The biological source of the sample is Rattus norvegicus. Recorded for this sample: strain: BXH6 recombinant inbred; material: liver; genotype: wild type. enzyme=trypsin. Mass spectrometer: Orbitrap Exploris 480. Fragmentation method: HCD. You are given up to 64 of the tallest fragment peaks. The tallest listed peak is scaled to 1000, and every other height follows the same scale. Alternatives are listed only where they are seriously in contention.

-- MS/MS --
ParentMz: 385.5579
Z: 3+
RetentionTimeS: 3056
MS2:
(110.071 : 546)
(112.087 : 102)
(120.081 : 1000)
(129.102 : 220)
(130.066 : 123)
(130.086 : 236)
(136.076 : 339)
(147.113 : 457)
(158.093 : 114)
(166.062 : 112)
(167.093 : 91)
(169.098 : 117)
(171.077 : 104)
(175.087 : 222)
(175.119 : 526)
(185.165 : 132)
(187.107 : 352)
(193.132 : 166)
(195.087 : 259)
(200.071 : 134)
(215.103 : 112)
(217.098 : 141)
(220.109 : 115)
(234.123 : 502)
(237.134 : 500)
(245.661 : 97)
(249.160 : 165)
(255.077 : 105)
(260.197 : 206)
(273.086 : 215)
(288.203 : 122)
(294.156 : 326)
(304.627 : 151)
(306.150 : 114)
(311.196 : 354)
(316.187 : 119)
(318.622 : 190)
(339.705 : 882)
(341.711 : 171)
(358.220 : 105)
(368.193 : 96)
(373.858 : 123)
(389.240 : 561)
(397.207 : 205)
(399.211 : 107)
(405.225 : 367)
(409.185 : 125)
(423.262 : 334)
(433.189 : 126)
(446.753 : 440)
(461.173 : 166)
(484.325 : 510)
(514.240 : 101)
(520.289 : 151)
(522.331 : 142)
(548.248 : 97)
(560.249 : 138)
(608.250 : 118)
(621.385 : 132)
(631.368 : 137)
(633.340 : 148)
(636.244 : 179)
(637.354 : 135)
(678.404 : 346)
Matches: {"VHPALDVYIK": "99%"}
Modifications: none
Calculated monoisotopic mass: 1153.6495 Da
Precursor error: +2.0 ppm
Bond coverage: 7 of 9
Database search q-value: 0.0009
Taxon: Rattus norvegicus
Measured neutral mass: 1153.652 Da
Residues whose order the peaks leave open: V1-H2, P3-A4
Matched peaks:
ion	m/z
y1	147.11
y2	260.20
y3	423.26
y4	522.33
y5	637.35
b2	237.13
b4	405.23
b6	633.34
y1-H2O	129.10
y1-NH3	130.09
internal PALD	397.21
imm H	110.07
imm Y	136.08